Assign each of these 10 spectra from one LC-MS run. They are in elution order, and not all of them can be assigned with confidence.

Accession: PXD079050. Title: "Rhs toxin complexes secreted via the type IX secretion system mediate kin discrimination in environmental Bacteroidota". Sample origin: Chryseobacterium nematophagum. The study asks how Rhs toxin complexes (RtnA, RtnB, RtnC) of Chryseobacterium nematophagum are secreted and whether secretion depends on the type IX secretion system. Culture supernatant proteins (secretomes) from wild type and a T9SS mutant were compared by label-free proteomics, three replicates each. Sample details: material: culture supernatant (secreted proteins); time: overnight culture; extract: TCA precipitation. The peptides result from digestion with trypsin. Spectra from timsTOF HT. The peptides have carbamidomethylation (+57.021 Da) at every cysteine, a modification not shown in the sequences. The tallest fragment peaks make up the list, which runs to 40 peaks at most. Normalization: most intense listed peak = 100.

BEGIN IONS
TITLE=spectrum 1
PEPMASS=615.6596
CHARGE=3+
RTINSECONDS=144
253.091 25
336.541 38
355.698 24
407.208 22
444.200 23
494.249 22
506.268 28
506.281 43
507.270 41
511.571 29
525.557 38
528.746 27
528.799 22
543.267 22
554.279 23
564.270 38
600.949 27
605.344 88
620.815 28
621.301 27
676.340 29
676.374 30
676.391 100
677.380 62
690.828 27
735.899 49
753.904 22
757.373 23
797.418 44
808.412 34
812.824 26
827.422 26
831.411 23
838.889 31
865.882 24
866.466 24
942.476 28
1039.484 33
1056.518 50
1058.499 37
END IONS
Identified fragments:
605.344  y5
1056.518  b10
735.899  y14++
797.418  b7
506.281  y4
1039.484  b10-NH3
676.374  y6
620.815  b12++
827.422  b16-NH3++
866.466  b8-H2O
407.208  y3
Candidates, best first:
* NFITHAISGDIAVVMTR, probability 90%
Cleavages seen: 7 of 16
Observed mass: 1843.957 Da

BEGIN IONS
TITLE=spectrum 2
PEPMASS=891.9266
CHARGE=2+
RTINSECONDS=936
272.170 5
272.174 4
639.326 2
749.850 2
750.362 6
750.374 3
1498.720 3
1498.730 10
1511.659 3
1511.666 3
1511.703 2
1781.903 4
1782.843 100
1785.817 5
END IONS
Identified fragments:
750.362  b6-H2O
272.170  y2
1511.666  b12
1498.720  y12
639.326  b5
749.850  y12++
Candidates, best first:
* FHPKEEEEQKNDPR, probability 60%
Observed mass: 1781.839 Da

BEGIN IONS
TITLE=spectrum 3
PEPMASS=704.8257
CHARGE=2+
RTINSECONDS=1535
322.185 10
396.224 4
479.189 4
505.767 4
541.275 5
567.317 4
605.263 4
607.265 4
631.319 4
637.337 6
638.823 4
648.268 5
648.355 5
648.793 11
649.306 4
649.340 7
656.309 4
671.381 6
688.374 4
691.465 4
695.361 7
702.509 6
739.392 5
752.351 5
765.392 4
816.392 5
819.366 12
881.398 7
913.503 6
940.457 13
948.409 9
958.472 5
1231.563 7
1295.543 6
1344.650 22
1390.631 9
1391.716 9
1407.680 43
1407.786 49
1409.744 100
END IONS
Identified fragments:
819.366  y6
948.409  y7
1231.563  y10-CH4SO
541.275  y4
656.309  y5
Candidates, best first:
* ISLM(+15.99)EYDQEHK, probability 90%
Cleavages seen: 4 of 10
Observed mass: 1407.637 Da

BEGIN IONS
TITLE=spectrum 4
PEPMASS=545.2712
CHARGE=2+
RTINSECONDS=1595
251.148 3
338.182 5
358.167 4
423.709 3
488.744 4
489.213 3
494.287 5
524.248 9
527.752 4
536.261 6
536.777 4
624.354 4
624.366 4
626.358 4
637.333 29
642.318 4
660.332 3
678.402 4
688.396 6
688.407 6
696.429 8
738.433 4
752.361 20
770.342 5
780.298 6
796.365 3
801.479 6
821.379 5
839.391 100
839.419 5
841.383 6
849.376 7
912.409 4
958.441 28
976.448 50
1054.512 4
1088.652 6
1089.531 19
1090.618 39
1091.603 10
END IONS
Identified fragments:
839.391  y7
976.448  y8
637.333  y5
958.441  y8-H2O
752.361  y6
1089.531  p
524.248  y4
536.261  p-H2O++
338.182  b3
821.379  y7-H2O
251.148  b2
Candidates, best first:
* LHSDLSFDR, probability 99%
Cleavages seen: 5 of 8
Observed mass: 1088.528 Da

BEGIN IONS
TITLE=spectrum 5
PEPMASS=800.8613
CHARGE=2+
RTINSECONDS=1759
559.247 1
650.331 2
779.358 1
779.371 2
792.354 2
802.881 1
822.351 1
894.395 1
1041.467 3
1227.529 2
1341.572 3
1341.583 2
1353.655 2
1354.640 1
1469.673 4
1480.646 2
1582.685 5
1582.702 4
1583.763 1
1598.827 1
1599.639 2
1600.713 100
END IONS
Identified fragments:
1600.713  p
1469.673  y13
1341.572  y12
1041.467  y9
650.331  y6
792.354  p-NH3++
1227.529  y11
779.371  y7
894.395  y8
822.351  b7
Candidates, best first:
* MKNGEFDEGSMSLR, probability 90%
Cleavages seen: 7 of 13
Observed mass: 1599.708 Da

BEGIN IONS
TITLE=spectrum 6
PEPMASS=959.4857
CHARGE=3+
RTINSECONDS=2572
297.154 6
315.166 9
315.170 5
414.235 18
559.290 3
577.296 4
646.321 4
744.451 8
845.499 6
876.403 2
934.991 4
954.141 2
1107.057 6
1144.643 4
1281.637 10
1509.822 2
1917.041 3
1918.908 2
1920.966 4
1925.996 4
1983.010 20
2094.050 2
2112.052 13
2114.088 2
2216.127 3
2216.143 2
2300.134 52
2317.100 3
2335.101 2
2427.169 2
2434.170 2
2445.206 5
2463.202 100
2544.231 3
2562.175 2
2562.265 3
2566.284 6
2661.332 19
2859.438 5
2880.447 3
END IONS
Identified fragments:
2463.202  y22
2300.134  y21
1983.010  y18
2661.332  y24
414.235  b4
2112.052  y19
1281.637  y23++
315.166  b3
744.451  y6
845.499  y7
1107.057  y20++
297.154  b3-H2O
2445.206  y22-H2O
1925.996  y17
646.321  b6-H2O
577.296  b5
934.991  y16++
1144.643  y10
2562.265  y23
559.290  b5-H2O
876.403  b8-H2O
2094.050  y19-H2O
1509.822  y13
Candidates, best first:
* NTVVYSTEGGMDIEHVAEVTPHLIHK, probability 99%
Cleavages seen: 13 of 25
Observed mass: 2875.435 Da

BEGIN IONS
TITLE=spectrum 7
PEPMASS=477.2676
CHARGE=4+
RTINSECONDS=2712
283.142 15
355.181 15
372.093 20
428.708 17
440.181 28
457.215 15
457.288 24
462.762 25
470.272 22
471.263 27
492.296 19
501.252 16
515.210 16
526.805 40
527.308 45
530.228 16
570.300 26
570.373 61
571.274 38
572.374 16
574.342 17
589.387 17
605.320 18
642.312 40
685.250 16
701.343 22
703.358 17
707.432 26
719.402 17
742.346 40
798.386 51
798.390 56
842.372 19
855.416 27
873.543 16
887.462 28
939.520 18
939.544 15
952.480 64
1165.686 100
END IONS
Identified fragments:
1165.686  y10
570.373  y5
527.308  y9++ isotope
642.312  b7
526.805  y9++
571.274  b6
707.432  y6
457.288  y4
939.520  y8
574.342  y10-H2O++
Candidates, best first:
* ILDDGGAVILMTHLGRPK, probability 90%
Cleavages seen: 8 of 17
Observed mass: 1905.041 Da

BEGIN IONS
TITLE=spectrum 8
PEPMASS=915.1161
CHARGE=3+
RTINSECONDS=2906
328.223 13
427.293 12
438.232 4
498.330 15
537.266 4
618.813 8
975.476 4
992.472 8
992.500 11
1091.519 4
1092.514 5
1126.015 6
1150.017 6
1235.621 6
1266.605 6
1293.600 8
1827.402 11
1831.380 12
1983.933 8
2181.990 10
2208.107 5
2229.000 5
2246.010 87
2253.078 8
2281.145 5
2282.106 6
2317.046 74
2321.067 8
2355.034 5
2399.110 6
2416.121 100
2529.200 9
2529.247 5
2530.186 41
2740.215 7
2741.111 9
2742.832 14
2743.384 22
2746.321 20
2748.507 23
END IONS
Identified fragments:
2416.121  y20
2246.010  y18
2317.046  y19
498.330  b5
328.223  b3
427.293  b4
992.500  y8
2529.200  y21
618.813  y10++
1150.017  y19-H2O++
2399.110  y20-NH3
2229.000  y18-NH3
975.476  b17++
Candidates, best first:
* TLIVAPYTTHCYSPFPTQCLM(+15.99)VK, probability 90%
Cleavages seen: 7 of 22
Observed mass: 2742.326 Da

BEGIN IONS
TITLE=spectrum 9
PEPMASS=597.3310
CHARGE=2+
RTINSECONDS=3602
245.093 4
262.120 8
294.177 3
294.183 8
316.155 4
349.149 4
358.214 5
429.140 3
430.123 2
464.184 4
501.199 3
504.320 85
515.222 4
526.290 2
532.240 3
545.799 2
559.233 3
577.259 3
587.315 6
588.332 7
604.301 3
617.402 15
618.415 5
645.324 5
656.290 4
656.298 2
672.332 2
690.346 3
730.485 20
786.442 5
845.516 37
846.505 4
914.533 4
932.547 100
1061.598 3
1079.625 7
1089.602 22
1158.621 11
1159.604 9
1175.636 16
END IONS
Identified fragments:
932.547  y8
504.320  y4
845.516  y7
730.485  y6
617.402  y5
262.120  b2
294.183  y2
588.332  p-H2O++
1079.625  y9
358.214  internal-PLF
464.184  b4
245.093  b2-NH3
349.149  b3
914.533  y8-H2O
690.346  b6
1061.598  y9-H2O
577.259  b5
672.332  b6-H2O
Candidates, best first:
* NFSDLLPLFK, probability 99%
Cleavages seen: 7 of 9
Observed mass: 1192.647 Da

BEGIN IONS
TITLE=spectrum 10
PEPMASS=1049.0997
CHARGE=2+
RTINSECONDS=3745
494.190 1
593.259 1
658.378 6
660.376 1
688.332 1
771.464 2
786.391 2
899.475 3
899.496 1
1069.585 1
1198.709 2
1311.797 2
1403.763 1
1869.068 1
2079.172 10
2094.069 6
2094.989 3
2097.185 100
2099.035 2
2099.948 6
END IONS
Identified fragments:
2097.185  p
899.475  b8
786.391  b7
1198.709  y11
1311.797  y12
1869.068  y17
1069.585  b10
Candidates, best first:
* EVSKENVLGINIIDLLAEK, probability 60%
Observed mass: 2096.185 Da
Likely also present: SADYGVVGDAFQIIPALTEK (2+, m/z 1047.55): b5 494.190, b6 593.259, y6 658.378, y7 771.464